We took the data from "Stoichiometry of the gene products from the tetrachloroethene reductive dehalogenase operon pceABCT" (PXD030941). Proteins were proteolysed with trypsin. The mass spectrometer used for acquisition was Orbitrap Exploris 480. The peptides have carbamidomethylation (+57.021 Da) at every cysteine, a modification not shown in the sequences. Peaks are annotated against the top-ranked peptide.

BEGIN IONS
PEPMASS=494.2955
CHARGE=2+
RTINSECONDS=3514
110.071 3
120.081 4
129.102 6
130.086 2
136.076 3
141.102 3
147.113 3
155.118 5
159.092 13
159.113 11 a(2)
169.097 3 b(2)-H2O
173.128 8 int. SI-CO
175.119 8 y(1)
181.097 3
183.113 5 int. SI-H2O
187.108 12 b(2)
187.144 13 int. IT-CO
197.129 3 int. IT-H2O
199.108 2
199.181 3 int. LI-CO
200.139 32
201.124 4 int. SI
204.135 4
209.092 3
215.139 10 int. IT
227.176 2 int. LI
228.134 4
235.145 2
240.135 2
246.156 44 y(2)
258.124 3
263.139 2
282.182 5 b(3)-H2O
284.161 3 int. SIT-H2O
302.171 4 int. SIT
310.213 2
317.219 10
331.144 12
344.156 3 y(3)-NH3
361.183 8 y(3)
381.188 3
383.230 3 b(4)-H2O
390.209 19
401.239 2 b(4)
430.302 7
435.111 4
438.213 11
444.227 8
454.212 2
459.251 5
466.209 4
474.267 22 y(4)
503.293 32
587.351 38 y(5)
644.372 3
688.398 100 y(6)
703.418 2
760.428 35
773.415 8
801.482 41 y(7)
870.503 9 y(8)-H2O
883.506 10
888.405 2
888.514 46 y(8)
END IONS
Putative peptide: VSITLIDAR 0.99
Mods: none
Chemical formula: C43H78N12O14
Theoretical neutral mass: 986.5760 Da
Intensity explained: 59%
Cleavages seen: 8 of 8
Measured neutral mass: 986.576 Da
Residues the ladder does not order: none